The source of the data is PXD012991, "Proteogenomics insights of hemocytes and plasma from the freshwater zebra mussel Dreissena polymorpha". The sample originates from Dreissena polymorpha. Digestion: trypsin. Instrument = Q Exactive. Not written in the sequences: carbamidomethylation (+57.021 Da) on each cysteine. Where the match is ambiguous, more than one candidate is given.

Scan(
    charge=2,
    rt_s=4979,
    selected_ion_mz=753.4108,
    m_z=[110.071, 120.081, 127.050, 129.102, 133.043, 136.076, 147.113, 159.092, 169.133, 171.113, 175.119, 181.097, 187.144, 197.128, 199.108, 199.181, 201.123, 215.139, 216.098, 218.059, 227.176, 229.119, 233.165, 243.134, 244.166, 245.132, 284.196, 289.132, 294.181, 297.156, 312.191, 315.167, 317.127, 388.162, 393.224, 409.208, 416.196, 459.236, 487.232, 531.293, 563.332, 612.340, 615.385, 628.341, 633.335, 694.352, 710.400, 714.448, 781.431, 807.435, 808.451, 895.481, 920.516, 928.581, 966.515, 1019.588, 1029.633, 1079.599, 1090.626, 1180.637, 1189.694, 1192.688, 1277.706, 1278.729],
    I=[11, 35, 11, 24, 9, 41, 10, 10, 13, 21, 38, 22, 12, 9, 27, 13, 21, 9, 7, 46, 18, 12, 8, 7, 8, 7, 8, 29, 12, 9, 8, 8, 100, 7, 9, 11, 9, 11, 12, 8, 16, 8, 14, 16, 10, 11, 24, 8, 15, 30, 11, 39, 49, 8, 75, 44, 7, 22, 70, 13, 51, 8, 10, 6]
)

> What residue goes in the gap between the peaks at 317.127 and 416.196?
Measured gap 99.069 versus residue mass 99.068: a match to valine (V).

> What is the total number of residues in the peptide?
Peptide length = 13 residues.

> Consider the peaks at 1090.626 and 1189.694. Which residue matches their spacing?
Gap: 99.068 | Match: valine (V) | Residue mass: 99.068

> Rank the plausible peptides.
CGVVAVLINEIYR
Confidence: secure, 98%
Other candidates: nothing close

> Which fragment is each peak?
175.119 y1+; 694.352 y5+; 807.435 y6+; 920.516 y7+; 1019.588 y8+; 1090.626 y9+; 1189.694 y10+; 218.059 b2+; 317.127 b3+; 416.196 b4+; 487.232 b5+; 133.043 a1+; 289.132 a3+; 459.236 a5+; 171.113 internal-VA; 199.181 internal-LI-CO; 215.139 internal-EI-CO; 227.176 internal-LI; 243.134 internal-EI; 284.196 internal-AVL; 136.076 Y immonium

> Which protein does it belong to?
Uncharacterized protein (DPMN_163532, A0A9D4ESD2), residues 1025 to 1037; the same sequence is also encoded elsewhere (other genes: 6).

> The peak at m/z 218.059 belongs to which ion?
The m/z 218.059 peak is b2+, meaning the first 2 residues (CG), charge 1+.

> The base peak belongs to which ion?
Identity of m/z 317.127: b3+ - the first 3 residues (CGV), charge 1+.